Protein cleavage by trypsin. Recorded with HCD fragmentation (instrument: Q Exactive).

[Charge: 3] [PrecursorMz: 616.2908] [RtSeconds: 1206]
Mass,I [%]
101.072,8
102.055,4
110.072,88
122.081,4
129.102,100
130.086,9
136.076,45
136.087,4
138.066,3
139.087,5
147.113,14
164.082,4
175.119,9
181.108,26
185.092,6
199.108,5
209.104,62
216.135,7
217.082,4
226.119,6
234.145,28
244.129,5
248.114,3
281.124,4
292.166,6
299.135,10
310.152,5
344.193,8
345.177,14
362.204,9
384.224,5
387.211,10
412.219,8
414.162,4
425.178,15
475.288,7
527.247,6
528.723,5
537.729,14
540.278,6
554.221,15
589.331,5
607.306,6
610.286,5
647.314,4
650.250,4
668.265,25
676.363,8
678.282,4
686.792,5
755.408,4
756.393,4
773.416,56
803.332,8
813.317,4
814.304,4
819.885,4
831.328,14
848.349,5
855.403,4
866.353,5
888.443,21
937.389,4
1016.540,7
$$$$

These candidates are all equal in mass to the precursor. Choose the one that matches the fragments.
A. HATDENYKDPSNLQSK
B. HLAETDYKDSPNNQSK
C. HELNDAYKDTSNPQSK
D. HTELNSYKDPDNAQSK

Option A. Number of matched b and y ions: 20 for A, 5 for B, 4 for C and 4 for D.

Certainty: very high, 99%
Annotated peaks: 101.072: Q immonium | 102.055: E immonium | 110.072: H immonium | 129.102: y(1)-H2O | 130.086: y(1)-NH3 | 136.076: Y immonium | 147.113: y(1) | 181.108: a(2) | 185.092: internal PS | 209.104: b(2) | 216.135: y(2)-H2O | 217.082: internal TD | 234.145: y(2) | 244.129: internal KD | 281.124: internal PSN-H2O | 292.166: internal YK | 299.135: internal PSN | 310.152: b(3) | 344.193: y(3)-H2O | 345.177: y(3)-NH3 | 362.204: y(3) | 387.211: y(7)++ | 412.219: internal PSNL | 414.162: internal DPSN | 425.178: b(4) | 475.288: y(4) | 528.723: b(9)-H2O++ | 537.729: b(9)++ | 540.278: internal PSNLQ | 554.221: b(5) | 589.331: y(5) | 610.286: p-H2O+++ | 650.250: b(6)-H2O | 668.265: b(6) | 676.363: y(6) | 678.282: b(12)-NH3++ | 686.792: b(12)++ | 755.408: y(7)-H2O | 756.393: y(7)-NH3 | 773.416: y(7) | 803.332: a(7) | 813.317: b(7)-H2O | 814.304: b(7)-NH3 | 819.885: y(14)++ | 831.328: b(7) | 855.403: y(15)++ | 888.443: y(8) | 1016.540: y(9)